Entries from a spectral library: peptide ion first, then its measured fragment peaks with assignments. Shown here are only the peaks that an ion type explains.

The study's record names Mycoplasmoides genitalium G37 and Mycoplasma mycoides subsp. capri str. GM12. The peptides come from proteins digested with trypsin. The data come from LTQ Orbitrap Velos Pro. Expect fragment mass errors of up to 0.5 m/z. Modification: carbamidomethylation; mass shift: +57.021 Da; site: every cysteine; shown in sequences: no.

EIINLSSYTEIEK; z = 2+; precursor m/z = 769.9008
452.17 <67> [b4-H2O]; 470.26 <114> [b4];
565.34 <207> [b5-H2O]; 583.34 <190> [b5];
619.34 <136> [y5]; 670.34 <68> [b6];
782.43 <139> [y6]; 869.43 <302> [y7];
956.43 <1000> [y8]; 1069.52 <227> [y9];
1183.61 <366> [y10]; 1296.69 <310> [y11]
Confidence: near certain